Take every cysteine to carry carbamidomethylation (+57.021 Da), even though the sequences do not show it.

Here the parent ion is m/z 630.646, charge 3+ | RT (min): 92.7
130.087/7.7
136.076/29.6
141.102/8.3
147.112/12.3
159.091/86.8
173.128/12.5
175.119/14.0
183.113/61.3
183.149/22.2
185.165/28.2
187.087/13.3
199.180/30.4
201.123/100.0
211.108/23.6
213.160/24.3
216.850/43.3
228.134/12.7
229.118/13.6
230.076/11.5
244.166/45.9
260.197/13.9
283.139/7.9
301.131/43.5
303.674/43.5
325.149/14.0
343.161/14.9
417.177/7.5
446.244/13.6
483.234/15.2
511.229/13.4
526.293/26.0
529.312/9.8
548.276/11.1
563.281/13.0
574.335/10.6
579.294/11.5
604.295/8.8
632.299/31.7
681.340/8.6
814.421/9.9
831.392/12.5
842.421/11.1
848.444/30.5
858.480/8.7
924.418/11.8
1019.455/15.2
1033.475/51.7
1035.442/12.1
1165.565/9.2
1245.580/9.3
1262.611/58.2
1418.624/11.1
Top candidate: EVGGWVPLQFDNPANPK with a sodium ion in place of a proton (+21.982 Da); the site is not settled
Probability: 90%
Organism: Streptococcus mutans
Fragment matches:
130.09 → y1-NH3
147.11 → y1
159.09 → imm. W
201.12 → a2
211.11 → b2-H2O
229.12 → b2
244.17 → y2
283.14 → NPA internal
301.13 → GGW internal
325.15 → b4-H2O
343.16 → b4
511.23 → b5-H2O
526.29 → y5
681.34 → y12++
831.39 → y15++
924.42 → y8
1035.44 → y9-NH3
1165.57 → y10
1245.58 → y11-NH3
1262.61 → y11

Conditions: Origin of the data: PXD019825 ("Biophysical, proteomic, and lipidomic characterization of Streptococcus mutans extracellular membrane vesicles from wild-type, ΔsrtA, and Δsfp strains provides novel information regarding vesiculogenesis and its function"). The sample was taken from Streptococcus mutans serotype C. The sample: material: cytoplasmic membrane; medium: Terleckyj defined medium; genotype: wild type. Proteins were cut into peptides with trypsin. Which instrument? Q Exactive HF.